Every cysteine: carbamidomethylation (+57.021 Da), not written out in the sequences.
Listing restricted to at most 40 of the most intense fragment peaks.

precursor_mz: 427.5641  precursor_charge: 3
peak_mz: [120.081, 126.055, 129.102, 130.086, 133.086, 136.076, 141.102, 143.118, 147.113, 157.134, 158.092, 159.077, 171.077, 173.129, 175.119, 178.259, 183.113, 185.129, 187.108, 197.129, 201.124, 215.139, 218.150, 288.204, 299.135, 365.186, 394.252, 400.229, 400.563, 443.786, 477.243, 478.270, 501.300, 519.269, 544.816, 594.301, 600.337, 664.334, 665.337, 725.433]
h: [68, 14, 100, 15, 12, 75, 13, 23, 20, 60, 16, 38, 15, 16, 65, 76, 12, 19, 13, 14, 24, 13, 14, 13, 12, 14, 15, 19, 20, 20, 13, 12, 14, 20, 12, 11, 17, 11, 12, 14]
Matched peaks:
m/z 175.119: y1
m/z 288.204: y2
m/z 158.092: y1-NH3
m/z 120.081: imm(F)
Candidate peptides:
  QSDVM[+15.9949]RFLLR (confidence 60%)

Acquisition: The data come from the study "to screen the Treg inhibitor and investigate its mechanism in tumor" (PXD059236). Sample source (organism): Homo sapiens. Experimental condition: strain: HEK293T expressing RUNX1-Clu-Myc; genotype: overexpression of RUNX1-Clu-Myc; treatment: MG132 then Lanatoside C; dose: MG132 5 µM; time: MG132 1 h, then Lanatoside C 6 h. Enzymatic digestion was performed using trypsin. The instrument in this experiment was Orbitrap Fusion Lumos; ions were fragmented by HCD.